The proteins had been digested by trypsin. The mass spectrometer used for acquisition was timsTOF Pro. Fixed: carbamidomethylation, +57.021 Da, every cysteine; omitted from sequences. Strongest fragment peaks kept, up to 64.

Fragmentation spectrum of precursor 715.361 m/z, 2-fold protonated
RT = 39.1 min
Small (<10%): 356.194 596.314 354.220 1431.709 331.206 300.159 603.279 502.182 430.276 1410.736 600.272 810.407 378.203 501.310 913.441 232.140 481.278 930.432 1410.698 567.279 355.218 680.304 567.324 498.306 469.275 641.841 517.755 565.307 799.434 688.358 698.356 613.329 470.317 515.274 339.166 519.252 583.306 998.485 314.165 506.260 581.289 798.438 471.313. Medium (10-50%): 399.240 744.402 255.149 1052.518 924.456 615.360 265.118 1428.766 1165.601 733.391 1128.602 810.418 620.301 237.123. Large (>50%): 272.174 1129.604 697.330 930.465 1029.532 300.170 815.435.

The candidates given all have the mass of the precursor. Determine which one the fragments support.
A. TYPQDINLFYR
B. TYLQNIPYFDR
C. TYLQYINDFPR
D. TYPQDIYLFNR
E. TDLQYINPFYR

The answer is B, TYLQNIPYFDR. b and y ions matched: 3 for A, 12 for B, 8 for C, 3 for D and 0 for E.

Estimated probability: 0.99
Marked peaks: 237.123 a2 | 265.118 b2 | 356.194 int(LQN) | 378.203 b3 | 469.275 int(LQNI) | 506.260 b4 | 517.755 y8-H2O^2 | 583.306 y9^2 | 600.272 y4 | 603.279 b5-NH3 | 620.301 b5 | 680.304 y5-NH3 | 697.330 y5 | 733.391 b6 | 810.418 y6 | 924.456 y7 | 1052.518 y8 | 1165.601 y9
Further peaks fit a co-eluting peptide: WIVVDAENAVVGR/2 at m/z 714.39, with 232.140 y2 | 300.170 b2 | 331.206 y3 | 399.240 b3 | 430.276 y4 | 498.306 b4 | 501.310 y5 | 615.360 y6 | 744.402 y7 | 815.435 y8 | 930.465 y9 | 1029.532 y10 | 1128.602 y11